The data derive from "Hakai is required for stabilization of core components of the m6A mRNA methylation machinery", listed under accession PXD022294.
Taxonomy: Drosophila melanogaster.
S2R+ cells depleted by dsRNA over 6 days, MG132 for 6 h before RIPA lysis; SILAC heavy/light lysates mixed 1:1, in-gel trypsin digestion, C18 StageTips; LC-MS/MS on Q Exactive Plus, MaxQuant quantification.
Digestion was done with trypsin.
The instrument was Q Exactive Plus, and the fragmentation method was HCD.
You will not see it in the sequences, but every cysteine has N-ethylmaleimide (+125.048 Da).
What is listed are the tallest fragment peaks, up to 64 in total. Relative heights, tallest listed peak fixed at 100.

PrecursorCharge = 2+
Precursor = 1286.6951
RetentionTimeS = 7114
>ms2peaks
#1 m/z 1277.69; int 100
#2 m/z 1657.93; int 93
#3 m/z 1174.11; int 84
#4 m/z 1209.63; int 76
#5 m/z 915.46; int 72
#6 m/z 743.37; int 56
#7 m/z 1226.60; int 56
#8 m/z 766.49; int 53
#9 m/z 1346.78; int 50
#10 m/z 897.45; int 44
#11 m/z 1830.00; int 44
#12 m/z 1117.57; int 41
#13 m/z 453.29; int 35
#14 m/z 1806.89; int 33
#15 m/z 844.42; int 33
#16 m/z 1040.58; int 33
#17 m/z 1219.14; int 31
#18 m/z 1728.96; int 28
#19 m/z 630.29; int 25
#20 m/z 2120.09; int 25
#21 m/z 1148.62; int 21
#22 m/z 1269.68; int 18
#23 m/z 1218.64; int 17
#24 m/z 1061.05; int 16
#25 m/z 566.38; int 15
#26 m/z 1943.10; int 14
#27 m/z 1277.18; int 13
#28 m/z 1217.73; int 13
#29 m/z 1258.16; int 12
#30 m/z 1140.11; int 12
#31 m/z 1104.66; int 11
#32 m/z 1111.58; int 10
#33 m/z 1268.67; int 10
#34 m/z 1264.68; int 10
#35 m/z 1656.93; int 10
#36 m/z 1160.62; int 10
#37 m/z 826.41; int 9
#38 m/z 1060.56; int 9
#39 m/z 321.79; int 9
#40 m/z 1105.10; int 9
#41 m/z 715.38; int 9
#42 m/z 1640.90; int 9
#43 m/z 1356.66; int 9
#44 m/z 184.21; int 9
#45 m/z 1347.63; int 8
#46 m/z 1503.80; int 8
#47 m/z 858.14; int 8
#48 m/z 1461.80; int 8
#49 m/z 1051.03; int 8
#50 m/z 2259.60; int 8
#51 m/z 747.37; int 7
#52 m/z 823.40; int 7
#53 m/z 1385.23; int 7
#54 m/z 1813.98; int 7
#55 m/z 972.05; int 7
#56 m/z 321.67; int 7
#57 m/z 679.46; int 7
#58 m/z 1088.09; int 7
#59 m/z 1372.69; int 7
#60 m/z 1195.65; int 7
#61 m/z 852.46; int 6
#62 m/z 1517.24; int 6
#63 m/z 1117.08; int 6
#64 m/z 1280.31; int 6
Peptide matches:
  YISEHLTAPVDELGR[+10.0083]DSLINIAK[+8.0142] - 98%
Chemical formula: C101[13C]12H184N24[15N]6O37; Precursor error: +3.6 ppm; Bonds covered: 18 of 22; Protein match: T-complex protein 1 subunit alpha (CCT1, P12613); Residues: 134-156; Precursor neutral mass: 2571.376 Da; Stretches of unproven order: Y1-I2, P9-V10, G14-D16
Labelled peaks: 453.29 y4, 566.38 y5, 679.46 y6, 766.49 y7, 1104.66 y10, 1217.73 y11, 1346.78 y12, 1461.80 y13, 1657.93 y15, 1728.96 y16, 1830.00 y17, 1943.10 y18, 972.05 y18(2+), 1040.58 y19(2+), 1105.10 y20(2+), 1148.62 y21(2+), 630.29 b5, 743.37 b6, 844.42 b7, 915.46 b8, 1111.58 b10, 1226.60 b11, 1806.89 b16, 2120.09 b19, 1117.57 b20(2+), 1174.11 b21(2+), 1209.63 b22(2+), 1640.90 y15-NH3, 1140.11 y21-NH3(2+), 826.41 b7-H2O, 897.45 b8-H2O, 715.38 a6, 1277.69 prec-H2O(2+)